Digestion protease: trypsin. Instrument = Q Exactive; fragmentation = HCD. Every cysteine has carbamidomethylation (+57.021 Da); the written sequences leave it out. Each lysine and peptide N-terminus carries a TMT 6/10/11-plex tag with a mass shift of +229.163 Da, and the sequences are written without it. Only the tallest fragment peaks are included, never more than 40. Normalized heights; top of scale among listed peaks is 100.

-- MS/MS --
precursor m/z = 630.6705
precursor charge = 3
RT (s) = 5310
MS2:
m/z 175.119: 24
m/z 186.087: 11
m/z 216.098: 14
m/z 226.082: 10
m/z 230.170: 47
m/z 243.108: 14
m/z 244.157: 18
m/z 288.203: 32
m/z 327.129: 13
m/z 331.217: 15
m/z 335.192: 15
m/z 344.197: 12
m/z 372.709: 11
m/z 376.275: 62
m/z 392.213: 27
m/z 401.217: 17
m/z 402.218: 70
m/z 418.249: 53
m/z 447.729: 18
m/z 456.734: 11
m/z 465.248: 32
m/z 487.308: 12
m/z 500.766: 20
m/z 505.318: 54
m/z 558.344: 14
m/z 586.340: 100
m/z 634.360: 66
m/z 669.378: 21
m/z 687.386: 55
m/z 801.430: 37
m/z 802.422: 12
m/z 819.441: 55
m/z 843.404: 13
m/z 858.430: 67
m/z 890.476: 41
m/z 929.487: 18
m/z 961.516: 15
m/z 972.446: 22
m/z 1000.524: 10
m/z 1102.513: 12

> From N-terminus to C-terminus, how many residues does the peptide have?
It has 14 residues.

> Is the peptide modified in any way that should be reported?
No modifications to list.

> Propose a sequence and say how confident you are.
TSPATNQAAGQEEK
P(correct): 99%
Lower-ranked matches: none found

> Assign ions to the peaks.
376.275 -> y1, 505.318 -> y2, 634.360 -> y3, 819.441 -> y5, 890.476 -> y6, 961.516 -> y7, 331.217 -> b1, 418.249 -> b2, 586.340 -> b4, 687.386 -> b5, 801.430 -> b6, 929.487 -> b7, 1000.524 -> b8, 244.157 -> y2-H2O²⁺, 372.709 -> y4-H2O²⁺, 802.422 -> y5-NH3, 401.217 -> y5-H2O²⁺, 669.378 -> b5-H2O, 487.308 -> a3, 558.344 -> a4, 186.087 -> int. GQ, 216.098 -> int. TN, 243.108 -> int. NQ, 230.170 -> whole tag

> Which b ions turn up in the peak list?
b1, b2, b4, b5, b6, b7 and b8.